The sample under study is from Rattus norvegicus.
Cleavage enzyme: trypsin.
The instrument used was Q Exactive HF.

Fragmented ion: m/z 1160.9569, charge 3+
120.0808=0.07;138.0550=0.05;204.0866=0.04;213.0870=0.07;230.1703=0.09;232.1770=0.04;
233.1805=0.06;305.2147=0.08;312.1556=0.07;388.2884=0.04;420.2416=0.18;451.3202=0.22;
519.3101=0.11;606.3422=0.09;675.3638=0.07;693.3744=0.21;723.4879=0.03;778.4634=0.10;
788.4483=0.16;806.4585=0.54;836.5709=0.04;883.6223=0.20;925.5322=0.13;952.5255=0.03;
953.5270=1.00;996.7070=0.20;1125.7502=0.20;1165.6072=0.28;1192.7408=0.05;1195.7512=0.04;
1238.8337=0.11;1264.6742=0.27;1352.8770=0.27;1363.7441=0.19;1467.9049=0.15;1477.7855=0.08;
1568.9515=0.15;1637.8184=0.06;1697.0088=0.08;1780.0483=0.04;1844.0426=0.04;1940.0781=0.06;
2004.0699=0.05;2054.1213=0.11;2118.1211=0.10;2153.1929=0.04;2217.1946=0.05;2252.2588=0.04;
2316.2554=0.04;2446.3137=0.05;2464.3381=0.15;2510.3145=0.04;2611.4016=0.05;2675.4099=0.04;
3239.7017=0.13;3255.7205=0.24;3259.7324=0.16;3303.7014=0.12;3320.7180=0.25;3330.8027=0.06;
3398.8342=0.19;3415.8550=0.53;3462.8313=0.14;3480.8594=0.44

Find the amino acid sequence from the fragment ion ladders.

The 3+ precursor ion, m/z 1160.9569, has neutral mass 3479.849 Da.

Reading the y ions from the C-terminus, with water plus a proton (19.018) as the start:
y1 451.3202: +432.3024 = K(+304.21)
y2 883.6223: +432.3021 = K(+304.21)
y3 996.7070: +113.0847 = L/I
y4 1125.7502: +129.0432 = E
y5 1238.8337: +113.0835 = L/I
y6 1352.8770: +114.0433 = N
y7 1467.9049: +115.0279 = D
y8 1568.9515: +101.0466 = T
y9 1697.0088: +128.0573 = Q
y10 1844.0426: +147.0338 = M(+15.99)
y11 2004.0699: +160.0273 = C(+57.02)
y12 2118.1211: +114.0512 = N
y13 2217.1946: +99.0735 = V
y14 2316.2554: +99.0608 = V
y? 2675.4099: +359.1545 = a gap, left open
The last y ion falls 805.45 short of MH+, which corresponds to a gap, left open

In the b series, reading runs from the N-terminus and begins at a proton (1.007):
b1 420.2416: +419.2343 = D with the terminal +304.21
b2 519.3101: +99.0685 = V
b3 606.3422: +87.0321 = S
b4 693.3744: +87.0322 = S
b5 806.4585: +113.0841 = L/I
b6 953.5270: +147.0685 = F
b8 1165.6072: +212.0802 = a mass that would fit D + P
b9 1264.6742: +99.0670 = V
b10 1363.7441: +99.0699 = V
b11 1477.7855: +114.0414 = N
b12 1637.8184: +160.0329 = C(+57.02)

That gives (tmtpro)-DVSSLF[212.0802]VVNC(cam)M(ox)QTDNLELK(tmtpro)K(tmtpro); these steps do not settle the rest. L is written for L/I.

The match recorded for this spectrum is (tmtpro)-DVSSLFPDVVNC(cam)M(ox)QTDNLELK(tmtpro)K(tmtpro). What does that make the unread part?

212.0802 = PD (calculated 212.080)
Total: 3479.846 Da calculated, 3479.849 Da from the precursor.

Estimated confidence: secure
Annotation:
- 120.0808: F immonium
- 213.0870: internal PD
- 305.2147: tag ion
- 312.1556: internal PDV
- 420.2416: b1+
- 451.3202: y1+
- 519.3101: b2+
- 606.3422: b3+
- 675.3638: b4-H2O+
- 693.3744: b4+
- 778.4634: a5+
- 788.4483: b5-H2O+
- 806.4585: b5+
- 883.6223: y2+
- 925.5322: a6+
- 953.5270: b6+
- 996.7070: y3+
- 1125.7502: y4+
- 1165.6072: b8+
- 1238.8337: y5+
- 1264.6742: b9+
- 1352.8770: y6+
- 1363.7441: b10+
- 1467.9049: y7+
- 1477.7855: b11+
- 1568.9515: y8+
- 1637.8184: b12+
- 1697.0088: y9+
- 1780.0483: y10-CH4SO+
- 1844.0426: y10+
- 1940.0781: y11-CH4SO+
- 2004.0699: y11+
- 2054.1213: y12-CH4SO+
- 2118.1211: y12+
- 2153.1929: y13-CH4SO+
- 2217.1946: y13+
- 2252.2588: y14-CH4SO+
- 2316.2554: y14+
- 2464.3381: y16-CH4SO+
- 2510.3145: y16-H2O+
- 2611.4016: y17-CH4SO+
- 2675.4099: y17+
- 3480.8594: parent+